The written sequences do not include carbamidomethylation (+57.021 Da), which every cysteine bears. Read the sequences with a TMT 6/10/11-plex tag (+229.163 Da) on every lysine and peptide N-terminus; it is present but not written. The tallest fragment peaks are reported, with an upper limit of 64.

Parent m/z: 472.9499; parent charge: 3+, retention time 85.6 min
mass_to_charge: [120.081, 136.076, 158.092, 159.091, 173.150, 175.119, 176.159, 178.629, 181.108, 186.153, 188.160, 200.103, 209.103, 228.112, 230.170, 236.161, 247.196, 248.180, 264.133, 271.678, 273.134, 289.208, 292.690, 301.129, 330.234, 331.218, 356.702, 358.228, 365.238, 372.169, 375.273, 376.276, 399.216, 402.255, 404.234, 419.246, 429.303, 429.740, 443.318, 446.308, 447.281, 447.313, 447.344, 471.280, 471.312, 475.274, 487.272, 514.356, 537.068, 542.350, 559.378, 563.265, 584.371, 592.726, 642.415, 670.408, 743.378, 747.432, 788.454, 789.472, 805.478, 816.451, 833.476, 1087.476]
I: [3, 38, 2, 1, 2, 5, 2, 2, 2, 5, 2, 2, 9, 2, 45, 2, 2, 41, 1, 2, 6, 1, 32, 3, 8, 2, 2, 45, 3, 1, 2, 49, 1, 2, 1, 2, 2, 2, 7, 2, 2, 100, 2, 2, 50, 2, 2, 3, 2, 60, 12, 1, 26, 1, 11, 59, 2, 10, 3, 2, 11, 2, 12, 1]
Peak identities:
376.276 y1
447.313 y2
584.371 y3
292.690 y3²⁺
747.432 y4
358.228 b1
471.312 b2
542.350 b3
670.408 b4
833.476 b5
429.303 y2-H2O
429.740 y5-NH3²⁺
816.451 b5-NH3
330.234 a1
443.318 a2
514.356 a3
642.415 a4
805.478 a5
181.108 int(HA-CO)
200.103 int(AQ)
209.103 int(HA)
273.134 int(YH-CO)
301.129 int(YH)
372.169 int(YHA)
136.076 Imm-Y
230.170 cleaved tag
Interpretation: QLAQYHAK
Posterior probability: 0.99
PTMs: only the fixed ones
Elemental formula: C59[13C]8H107N15[15N]2O16
Precursor mass error: -0.9 ppm
Share of listed intensity explained: 83%
From protein: 26S proteasome non-ATPase regulatory subunit 2 (PSMD2, Q13200)
Residues: 747-754
Observed mass: 1415.828 Da

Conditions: Sample from Homo sapiens. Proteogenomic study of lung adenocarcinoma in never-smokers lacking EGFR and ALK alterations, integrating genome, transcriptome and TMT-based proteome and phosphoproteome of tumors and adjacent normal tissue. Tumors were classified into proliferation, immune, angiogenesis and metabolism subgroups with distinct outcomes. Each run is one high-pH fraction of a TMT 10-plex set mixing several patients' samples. Digestion enzyme: trypsin. Setup: Q Exactive, HCD.